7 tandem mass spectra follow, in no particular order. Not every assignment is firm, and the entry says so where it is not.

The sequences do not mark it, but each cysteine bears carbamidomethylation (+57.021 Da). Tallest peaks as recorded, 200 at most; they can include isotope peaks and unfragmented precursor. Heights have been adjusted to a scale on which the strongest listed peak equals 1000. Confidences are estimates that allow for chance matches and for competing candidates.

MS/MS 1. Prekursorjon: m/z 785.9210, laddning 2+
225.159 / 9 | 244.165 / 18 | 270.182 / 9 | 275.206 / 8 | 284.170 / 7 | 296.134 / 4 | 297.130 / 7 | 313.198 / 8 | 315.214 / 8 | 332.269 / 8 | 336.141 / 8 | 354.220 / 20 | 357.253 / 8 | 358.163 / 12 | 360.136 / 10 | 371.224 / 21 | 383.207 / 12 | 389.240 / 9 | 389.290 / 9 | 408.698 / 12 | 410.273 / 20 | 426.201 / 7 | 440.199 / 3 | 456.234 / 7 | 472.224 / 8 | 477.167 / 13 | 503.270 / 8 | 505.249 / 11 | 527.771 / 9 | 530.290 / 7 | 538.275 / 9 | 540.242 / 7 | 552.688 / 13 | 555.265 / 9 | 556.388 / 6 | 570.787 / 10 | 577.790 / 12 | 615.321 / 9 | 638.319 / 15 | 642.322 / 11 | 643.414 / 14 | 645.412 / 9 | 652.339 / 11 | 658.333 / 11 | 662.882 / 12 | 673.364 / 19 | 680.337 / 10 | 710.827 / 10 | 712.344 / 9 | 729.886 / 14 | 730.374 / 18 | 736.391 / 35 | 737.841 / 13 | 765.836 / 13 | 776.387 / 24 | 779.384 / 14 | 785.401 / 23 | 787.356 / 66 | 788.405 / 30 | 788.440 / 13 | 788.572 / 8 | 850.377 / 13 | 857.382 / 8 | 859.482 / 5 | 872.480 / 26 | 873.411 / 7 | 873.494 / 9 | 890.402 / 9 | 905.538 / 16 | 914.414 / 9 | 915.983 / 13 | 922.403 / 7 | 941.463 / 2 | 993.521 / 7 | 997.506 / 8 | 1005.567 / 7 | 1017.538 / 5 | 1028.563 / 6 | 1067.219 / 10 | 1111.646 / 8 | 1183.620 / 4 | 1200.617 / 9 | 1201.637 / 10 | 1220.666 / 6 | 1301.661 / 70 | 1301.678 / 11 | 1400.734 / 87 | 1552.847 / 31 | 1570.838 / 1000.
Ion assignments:
275.206 → y2
556.388 → y5
643.414 → y6
872.480 → y8
1028.563 → y10
1200.617 → y12
1301.661 → y13
1400.734 → y14
736.391 → y15(2+)
270.182 → b3
371.224 → b4
642.322 → y13-18(2+)
1570.838 → prec
Possible identities:
#1 VAVTGDGVNDSPALKK, good, 90%
Precursor mass error: -5.6 ppm

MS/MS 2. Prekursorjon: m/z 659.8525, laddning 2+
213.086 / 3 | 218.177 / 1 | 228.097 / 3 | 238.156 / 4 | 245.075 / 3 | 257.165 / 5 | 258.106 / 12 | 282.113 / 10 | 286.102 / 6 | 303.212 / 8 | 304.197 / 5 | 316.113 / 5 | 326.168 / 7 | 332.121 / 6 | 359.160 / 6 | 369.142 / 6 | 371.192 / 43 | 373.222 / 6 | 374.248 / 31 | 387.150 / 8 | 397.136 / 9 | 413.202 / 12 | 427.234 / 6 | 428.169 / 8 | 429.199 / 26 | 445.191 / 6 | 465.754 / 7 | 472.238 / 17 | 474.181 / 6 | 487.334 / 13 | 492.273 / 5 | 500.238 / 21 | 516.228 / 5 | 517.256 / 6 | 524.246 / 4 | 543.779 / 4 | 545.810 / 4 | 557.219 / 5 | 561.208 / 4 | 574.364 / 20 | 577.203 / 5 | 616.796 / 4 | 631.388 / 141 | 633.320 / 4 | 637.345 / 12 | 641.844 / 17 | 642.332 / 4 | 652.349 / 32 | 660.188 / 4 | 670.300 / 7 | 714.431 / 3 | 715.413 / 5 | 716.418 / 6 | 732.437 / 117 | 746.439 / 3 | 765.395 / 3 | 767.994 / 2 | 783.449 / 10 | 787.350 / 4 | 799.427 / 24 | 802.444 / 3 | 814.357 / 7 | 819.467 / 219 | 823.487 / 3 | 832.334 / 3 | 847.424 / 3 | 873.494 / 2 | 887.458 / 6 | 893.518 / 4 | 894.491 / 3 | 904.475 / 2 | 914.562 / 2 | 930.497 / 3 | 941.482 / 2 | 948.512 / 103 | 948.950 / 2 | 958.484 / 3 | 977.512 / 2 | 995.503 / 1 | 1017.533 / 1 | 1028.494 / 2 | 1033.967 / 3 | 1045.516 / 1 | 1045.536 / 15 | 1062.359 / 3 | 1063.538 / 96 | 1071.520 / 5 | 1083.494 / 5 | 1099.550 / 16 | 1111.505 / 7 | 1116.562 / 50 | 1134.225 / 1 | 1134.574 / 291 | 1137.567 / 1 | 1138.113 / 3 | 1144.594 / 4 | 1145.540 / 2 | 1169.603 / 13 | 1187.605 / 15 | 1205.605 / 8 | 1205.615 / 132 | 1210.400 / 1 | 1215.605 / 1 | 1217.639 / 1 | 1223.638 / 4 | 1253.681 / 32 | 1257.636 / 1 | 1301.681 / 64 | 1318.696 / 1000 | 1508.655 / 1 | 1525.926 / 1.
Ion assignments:
303.212 → y2
374.248 → y3
487.334 → y4
574.364 → y5
631.388 → y6
732.437 → y7
819.467 → y8
948.512 → y9
1063.538 → y10
1134.574 → y11
1205.615 → y12
371.192 → b4
500.238 → b5
1144.594 → b12
714.431 → y7-18
715.413 → y7-17
802.444 → y8-17
930.497 → y9-18
465.754 → y9-18(2+)
1045.536 → y10-18
1116.562 → y11-18
1187.605 → y12-18
238.156 → b3-18
670.300 → b7-18
814.357 → b9-18
472.238 → a5
1318.696 → prec
245.075 → int. DE
258.106 → int. AAD
316.113 → int. ADE
387.150 → int. AADE
Possible identities:
#1 LAADESTGSIAKR, firm, 99%
Precursor mass error: +1.2 ppm

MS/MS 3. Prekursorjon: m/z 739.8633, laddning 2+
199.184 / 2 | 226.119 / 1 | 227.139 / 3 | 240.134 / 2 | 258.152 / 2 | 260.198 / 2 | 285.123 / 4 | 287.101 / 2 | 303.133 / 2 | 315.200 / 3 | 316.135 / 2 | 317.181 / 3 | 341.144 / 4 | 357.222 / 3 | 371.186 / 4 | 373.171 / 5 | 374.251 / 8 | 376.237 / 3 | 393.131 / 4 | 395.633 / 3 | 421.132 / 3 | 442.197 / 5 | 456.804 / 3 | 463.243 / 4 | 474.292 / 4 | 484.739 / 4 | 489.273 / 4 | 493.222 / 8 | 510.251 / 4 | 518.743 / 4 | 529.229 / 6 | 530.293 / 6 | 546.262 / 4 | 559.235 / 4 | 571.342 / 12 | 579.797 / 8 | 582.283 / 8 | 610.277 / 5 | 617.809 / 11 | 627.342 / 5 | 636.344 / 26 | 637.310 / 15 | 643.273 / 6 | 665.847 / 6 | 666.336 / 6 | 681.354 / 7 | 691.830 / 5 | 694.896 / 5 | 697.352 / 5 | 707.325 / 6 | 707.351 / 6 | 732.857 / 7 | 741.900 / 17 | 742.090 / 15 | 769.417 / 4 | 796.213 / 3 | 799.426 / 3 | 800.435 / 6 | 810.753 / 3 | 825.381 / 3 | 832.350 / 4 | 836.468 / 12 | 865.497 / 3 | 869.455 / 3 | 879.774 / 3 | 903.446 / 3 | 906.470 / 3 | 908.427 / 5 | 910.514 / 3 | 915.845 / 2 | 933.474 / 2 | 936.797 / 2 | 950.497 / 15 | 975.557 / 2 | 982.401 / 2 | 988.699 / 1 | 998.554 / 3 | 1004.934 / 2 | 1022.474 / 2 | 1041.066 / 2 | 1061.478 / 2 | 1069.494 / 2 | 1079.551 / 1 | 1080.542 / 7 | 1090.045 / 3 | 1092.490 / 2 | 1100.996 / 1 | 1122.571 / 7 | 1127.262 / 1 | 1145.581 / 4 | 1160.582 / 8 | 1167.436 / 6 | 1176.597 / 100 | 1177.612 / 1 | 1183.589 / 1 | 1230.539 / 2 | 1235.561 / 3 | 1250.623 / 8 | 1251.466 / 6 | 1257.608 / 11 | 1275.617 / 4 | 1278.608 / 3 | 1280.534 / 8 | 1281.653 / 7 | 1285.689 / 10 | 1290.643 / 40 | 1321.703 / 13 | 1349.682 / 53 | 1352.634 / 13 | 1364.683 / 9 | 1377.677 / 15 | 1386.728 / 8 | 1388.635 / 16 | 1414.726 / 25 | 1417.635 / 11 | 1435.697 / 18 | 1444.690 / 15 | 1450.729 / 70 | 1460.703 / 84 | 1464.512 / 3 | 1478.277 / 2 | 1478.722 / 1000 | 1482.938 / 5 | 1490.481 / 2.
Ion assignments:
374.251 → y3
489.273 → y4
636.344 → y5
836.468 → y7
950.497 → y8
1079.551 → y9
1176.597 → y10
1290.643 → y11
1377.677 → y12
303.133 → b3
529.229 → b5
643.273 → b6
357.222 → y3-17
933.474 → y8-17
579.797 → y10-18(2+)
637.310 → y11-17(2+)
285.123 → b3-18
825.381 → b8-18
1478.722 → prec
Possible identities:
#1 TSNPENTVFDAKR, good, 90%
Precursor mass error: -2.8 ppm

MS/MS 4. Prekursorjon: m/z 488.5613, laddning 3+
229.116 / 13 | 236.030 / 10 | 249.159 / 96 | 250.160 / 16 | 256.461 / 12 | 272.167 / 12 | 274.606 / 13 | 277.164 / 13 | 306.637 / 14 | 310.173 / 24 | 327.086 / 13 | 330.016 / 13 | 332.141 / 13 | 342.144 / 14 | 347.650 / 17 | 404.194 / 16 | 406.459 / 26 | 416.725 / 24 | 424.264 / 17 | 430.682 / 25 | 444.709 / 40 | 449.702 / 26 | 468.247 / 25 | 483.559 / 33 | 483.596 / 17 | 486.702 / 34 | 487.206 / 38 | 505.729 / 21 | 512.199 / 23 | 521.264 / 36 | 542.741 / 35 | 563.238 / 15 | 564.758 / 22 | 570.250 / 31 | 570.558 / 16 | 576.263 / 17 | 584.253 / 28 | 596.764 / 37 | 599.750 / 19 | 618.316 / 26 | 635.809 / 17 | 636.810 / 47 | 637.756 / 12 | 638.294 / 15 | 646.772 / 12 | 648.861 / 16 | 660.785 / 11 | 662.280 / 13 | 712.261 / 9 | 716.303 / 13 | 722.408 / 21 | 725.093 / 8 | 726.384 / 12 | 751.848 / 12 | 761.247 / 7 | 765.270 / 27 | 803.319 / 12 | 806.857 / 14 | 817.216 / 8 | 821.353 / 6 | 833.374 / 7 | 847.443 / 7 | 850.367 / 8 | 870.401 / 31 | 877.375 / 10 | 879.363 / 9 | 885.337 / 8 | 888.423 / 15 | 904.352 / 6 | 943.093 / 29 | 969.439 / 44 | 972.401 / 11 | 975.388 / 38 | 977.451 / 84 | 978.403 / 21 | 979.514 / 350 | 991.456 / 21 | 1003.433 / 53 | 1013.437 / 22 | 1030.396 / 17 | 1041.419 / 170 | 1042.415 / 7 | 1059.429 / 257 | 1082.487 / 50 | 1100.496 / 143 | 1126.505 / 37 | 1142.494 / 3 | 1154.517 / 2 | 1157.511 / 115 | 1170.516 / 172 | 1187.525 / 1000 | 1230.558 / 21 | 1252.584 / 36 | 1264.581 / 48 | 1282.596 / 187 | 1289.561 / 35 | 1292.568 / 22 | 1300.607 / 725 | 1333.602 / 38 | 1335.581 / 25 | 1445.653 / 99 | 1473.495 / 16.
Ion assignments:
310.173 → y2
888.423 → y7
444.709 → y7(2+)
1003.433 → y8
1100.496 → y9
1187.525 → y10
1300.607 → y11
576.263 → b5
1041.419 → b9
1154.517 → b10
870.401 → y7-18
1082.487 → y9-18
1170.516 → y10-17
1282.596 → y11-18
249.159 → a2
1126.505 → a10
250.160 → a2 13C
1042.415 → b9 13C
Possible identities:
#1 YISPDQLADLYK with a calcium ion in place of two protons (+37.947 Da); the site is not settled, good, 90%

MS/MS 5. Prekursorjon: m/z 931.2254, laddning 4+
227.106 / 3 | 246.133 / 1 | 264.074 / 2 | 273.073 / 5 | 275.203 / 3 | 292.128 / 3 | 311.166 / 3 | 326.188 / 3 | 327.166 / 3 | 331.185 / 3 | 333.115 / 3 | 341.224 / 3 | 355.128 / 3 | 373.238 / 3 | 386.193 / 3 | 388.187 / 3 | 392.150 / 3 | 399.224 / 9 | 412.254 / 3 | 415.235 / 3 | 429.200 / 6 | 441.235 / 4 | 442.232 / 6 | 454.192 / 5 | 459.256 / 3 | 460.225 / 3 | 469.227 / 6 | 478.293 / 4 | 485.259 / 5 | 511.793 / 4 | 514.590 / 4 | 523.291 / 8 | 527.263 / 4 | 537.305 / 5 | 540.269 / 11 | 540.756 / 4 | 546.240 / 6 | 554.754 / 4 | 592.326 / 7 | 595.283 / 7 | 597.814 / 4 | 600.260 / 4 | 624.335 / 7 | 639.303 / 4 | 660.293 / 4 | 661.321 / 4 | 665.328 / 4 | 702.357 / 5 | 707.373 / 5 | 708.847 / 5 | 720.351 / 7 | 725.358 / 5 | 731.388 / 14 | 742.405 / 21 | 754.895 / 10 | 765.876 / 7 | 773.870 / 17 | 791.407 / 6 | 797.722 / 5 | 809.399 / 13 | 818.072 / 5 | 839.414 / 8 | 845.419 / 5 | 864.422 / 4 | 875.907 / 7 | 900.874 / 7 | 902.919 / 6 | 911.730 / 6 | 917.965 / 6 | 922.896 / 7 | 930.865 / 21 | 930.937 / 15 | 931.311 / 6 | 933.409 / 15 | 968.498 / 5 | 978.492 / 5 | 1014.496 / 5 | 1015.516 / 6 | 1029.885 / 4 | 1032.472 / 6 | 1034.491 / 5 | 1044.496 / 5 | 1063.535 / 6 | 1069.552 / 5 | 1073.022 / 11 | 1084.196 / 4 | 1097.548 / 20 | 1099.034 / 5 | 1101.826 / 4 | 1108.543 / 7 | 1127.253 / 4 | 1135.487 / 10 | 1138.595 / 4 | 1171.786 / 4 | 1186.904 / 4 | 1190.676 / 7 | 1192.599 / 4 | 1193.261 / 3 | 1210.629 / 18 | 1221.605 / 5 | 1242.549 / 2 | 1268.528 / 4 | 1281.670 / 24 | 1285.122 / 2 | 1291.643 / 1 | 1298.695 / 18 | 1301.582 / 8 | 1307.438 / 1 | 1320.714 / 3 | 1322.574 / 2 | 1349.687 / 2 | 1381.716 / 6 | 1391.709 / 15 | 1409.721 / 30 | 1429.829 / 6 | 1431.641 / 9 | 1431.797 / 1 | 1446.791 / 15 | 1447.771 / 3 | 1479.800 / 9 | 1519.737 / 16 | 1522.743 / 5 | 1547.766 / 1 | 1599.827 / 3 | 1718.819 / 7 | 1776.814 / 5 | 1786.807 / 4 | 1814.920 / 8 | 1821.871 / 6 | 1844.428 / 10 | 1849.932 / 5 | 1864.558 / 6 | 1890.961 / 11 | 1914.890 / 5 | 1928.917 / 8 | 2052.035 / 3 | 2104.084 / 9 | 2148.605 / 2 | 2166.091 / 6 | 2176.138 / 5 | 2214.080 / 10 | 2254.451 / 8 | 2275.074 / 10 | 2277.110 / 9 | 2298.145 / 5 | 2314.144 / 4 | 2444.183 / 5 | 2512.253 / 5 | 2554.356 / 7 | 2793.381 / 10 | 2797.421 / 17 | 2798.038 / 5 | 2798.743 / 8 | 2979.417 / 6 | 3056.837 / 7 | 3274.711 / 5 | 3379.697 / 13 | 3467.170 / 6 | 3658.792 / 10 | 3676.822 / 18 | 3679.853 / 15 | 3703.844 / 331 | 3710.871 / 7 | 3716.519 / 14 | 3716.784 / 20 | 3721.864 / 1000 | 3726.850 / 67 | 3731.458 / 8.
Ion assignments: none
Possible identities: no reliable match

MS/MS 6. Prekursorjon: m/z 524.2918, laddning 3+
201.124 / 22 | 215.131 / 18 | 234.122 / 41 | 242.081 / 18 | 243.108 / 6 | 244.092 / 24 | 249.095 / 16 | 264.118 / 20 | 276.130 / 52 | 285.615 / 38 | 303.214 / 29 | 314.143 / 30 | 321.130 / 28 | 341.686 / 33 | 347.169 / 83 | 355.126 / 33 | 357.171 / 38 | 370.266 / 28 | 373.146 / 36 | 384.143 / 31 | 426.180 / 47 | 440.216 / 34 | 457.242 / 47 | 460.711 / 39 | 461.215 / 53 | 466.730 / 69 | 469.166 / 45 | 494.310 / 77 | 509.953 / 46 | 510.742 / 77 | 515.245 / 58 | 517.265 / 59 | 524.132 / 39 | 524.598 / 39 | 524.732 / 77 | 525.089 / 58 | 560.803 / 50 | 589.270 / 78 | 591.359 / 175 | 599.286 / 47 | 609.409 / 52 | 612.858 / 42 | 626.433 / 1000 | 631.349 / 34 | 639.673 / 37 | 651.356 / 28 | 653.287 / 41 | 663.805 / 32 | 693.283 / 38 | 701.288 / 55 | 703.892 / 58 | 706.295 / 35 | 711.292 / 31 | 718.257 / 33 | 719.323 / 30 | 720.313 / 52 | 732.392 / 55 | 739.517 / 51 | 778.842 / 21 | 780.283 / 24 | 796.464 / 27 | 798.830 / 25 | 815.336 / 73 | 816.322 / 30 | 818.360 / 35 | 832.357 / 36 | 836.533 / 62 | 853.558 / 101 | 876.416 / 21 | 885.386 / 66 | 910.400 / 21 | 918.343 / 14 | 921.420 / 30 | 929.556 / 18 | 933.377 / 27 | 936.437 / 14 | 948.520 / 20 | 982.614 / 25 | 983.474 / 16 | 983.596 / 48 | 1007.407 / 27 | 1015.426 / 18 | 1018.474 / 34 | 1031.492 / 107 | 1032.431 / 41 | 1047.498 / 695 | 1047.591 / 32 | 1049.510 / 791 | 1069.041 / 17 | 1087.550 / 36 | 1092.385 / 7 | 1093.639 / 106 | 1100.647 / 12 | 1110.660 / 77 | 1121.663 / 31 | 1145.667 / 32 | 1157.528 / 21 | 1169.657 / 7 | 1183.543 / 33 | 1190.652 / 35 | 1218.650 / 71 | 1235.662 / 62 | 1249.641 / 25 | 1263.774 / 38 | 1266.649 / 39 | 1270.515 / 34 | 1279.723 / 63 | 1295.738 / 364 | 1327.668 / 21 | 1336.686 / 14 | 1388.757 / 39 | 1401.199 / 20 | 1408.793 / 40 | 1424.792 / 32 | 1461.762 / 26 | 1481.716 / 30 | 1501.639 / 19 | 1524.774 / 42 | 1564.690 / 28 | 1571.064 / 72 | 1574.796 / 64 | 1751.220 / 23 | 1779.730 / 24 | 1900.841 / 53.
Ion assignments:
303.214 → y2
626.433 → y5
739.517 → y6
370.266 → y6(2+)
853.558 → y7
982.614 → y8
1110.660 → y9
612.858 → y10(2+)
1295.738 → y11
276.130 → b2
347.169 → b3
461.215 → b4
589.270 → b5
832.357 → b7
609.409 → y5-17
836.533 → y7-17
1093.639 → y9-17
703.892 → y12-17(2+)
701.288 → b6-17
815.336 → b7-17
314.143 → int. QAN
Possible identities:
#1 FQANQENLPILKR, firm, 99%
Precursor mass error: -5.8 ppm

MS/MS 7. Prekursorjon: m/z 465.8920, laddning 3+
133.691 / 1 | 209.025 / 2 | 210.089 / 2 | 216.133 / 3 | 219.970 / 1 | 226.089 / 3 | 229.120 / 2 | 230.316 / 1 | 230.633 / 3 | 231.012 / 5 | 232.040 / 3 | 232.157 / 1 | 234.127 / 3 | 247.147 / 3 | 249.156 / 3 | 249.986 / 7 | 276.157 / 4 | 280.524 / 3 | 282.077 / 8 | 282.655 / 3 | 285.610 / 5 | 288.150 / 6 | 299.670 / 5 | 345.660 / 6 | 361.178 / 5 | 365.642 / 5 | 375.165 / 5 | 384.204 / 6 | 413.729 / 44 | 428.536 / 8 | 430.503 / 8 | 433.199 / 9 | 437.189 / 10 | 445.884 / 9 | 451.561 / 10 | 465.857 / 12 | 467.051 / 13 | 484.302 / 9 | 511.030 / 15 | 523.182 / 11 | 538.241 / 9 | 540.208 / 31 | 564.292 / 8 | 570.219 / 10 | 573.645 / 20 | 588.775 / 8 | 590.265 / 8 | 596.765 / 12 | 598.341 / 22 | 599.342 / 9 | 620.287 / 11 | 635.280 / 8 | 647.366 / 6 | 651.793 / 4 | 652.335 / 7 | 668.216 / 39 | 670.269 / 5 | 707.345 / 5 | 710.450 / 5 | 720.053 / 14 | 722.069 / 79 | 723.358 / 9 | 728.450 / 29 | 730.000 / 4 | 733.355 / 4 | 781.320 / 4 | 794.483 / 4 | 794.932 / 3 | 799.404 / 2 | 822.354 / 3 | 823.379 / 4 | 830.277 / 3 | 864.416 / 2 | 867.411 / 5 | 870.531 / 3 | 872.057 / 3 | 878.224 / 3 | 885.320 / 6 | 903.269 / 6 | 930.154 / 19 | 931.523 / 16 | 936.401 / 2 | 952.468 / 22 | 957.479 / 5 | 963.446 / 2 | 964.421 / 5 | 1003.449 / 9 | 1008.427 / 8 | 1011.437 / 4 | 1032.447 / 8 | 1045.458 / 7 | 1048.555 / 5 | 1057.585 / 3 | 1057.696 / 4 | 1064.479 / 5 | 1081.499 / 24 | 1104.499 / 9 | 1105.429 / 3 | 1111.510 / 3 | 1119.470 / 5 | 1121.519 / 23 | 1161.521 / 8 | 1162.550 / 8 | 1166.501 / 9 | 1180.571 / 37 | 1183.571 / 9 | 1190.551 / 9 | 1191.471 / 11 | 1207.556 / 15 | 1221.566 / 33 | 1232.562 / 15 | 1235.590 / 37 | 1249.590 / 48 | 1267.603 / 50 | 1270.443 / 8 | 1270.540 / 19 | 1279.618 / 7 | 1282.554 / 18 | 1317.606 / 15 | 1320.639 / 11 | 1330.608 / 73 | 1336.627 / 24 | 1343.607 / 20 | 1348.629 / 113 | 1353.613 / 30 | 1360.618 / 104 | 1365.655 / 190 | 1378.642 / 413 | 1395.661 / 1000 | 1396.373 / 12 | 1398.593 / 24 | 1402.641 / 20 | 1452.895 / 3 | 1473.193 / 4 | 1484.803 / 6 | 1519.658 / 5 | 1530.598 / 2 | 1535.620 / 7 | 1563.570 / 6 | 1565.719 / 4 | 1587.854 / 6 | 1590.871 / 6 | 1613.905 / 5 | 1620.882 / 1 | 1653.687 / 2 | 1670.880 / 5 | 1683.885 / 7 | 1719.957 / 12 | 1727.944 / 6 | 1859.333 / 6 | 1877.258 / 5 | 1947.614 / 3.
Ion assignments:
728.450 → y6
952.468 → y8
1081.499 → y9
1180.571 → y10
1267.603 → y11
668.216 → b6
1221.566 → b11
484.302 → y4-17
598.341 → y5-17
299.670 → y5-17(2+)
1064.479 → y9-17
1162.550 → y10-18
1249.590 → y11-18
1395.661 → prec
599.342 → y5-17 13C
Possible identities:
#1 QSVEADINGLRR, carrying a calcium ion in place of two protons (+37.947 Da) at an undetermined site, tentative, 40%

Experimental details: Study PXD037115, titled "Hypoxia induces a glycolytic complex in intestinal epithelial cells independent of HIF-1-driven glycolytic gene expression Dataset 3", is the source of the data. Sample: Homo sapiens. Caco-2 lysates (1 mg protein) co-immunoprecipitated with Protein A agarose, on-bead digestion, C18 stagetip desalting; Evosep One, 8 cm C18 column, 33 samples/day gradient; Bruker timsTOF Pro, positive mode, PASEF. The protease here was trypsin. Fragments with a clear isotope pattern were recalculated as singly charged ions.